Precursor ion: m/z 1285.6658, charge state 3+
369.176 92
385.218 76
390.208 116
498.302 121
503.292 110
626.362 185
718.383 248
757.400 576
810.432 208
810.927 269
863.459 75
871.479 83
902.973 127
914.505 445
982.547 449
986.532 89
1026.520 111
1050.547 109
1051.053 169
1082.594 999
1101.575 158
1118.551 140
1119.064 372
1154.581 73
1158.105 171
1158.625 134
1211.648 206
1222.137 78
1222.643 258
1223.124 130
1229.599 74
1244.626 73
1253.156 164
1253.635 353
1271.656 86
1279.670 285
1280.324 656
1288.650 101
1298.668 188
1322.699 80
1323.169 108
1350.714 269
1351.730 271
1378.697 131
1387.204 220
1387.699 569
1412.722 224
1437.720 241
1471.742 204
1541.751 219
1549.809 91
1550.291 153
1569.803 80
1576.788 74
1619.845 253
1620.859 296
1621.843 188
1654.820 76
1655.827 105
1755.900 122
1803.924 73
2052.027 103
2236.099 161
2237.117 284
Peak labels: y10 (1082.594); b6 (757.400); b26(2+) isotope (1387.699); b8 (982.547); y8 (914.505); b15 isotope (1620.859); b11 (1279.670); y21 isotope (2237.117); b15(2+) isotope (810.927); b12 (1350.714); b15 (1619.845); y6 (718.383); y13 (1412.722); b26(2+) (1387.204); y14 (1541.751); b15(2+) (810.432); y11 (1211.648); y12 (1298.668); b5 (626.362); b20(2+) isotope (1051.053); y21 (2236.099); y21(2+) (1118.551); b26-NH3(2+) (1378.697); y16 (1755.900); b4 (498.302); y3 (390.208); y19(2+) (1026.520); y4 (503.292); b20(2+) (1050.547); y15 isotope (1655.827); y19 (2052.027); y25(2+) (1288.650); int. PAEA (369.176); y30(2+) (1549.809); b19(2+) (986.532); b23(2+) (1222.137); y15 (1654.820); b3 (385.218); y24-NH3(2+) (1244.626); b17 (1803.924)
Best candidate: RVEIQMPKPAEAPTAPSPAQTLENSEPAPVSQLQSR
Confidence in the match: very high
Elemental formula: C165H272N48O56S; Bonds covered: 21 of 35; Protein match: Septin-9 (SEPTIN9, Q9UHD8); Order taken from the database: R1-E3, P7-K8, P9-E11, P13-A15, P16-S17, P18-A19, P27-A28, P29-V30, S31-Q32, Q34-R36

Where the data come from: Organisms in this study: Homo sapiens and Mus musculus. Enzyme used for proteolysis: trypsin. Analysis was carried out on Q Exactive.